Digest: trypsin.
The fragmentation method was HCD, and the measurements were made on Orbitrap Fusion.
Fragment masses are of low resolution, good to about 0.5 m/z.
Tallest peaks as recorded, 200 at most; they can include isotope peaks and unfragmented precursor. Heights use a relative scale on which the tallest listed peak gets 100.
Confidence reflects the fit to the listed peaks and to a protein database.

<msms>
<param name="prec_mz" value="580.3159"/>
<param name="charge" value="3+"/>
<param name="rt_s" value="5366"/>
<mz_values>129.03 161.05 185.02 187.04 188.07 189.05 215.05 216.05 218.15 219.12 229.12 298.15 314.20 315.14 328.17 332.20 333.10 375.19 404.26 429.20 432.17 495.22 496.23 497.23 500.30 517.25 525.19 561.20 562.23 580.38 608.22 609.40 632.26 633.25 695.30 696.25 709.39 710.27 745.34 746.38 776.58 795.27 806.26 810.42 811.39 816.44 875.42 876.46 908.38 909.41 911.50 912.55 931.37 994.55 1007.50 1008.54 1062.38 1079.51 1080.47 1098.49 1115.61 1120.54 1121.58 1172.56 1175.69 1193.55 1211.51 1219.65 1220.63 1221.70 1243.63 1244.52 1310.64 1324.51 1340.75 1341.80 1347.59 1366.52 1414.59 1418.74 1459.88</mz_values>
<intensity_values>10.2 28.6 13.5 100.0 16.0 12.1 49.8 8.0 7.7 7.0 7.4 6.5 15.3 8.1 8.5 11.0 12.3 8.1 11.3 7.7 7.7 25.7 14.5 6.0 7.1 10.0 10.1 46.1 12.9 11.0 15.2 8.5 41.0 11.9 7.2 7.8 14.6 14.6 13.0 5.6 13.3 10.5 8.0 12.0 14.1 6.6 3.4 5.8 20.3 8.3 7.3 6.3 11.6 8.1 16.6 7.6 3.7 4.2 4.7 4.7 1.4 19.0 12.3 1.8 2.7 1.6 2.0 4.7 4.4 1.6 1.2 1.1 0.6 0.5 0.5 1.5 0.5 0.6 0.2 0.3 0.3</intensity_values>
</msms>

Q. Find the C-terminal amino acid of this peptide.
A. R = arginine.

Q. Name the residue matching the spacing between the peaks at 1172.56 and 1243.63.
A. Peak-to-peak difference 71.07; matches alanine (A), residue mass 71.04.

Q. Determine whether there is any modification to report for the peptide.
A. Modifications to report: none.

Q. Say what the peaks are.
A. 161.05 -> a2; 375.19 -> y3; 561.20 -> y5; 562.23 -> y5 13C; 632.26 -> y6; 633.25 -> y6 13C; 695.30 -> b8; 745.34 -> y7; 746.38 -> y7 13C; 810.42 -> y17-H2O++; 816.44 -> y8; 931.37 -> y9; 994.55 -> b11; 1098.49 -> y11-NH3; 1115.61 -> y11; 1172.56 -> y12; 1243.63 -> y13; 1244.52 -> y13 13C

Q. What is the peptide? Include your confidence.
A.
- TSPLPAGAIDALAGELSR 0.99

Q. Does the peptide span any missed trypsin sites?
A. There are none.

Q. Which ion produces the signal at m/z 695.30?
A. m/z 695.30 is labelled b8, which refers to the first 8 residues (TSPLPAGA), charge 1+.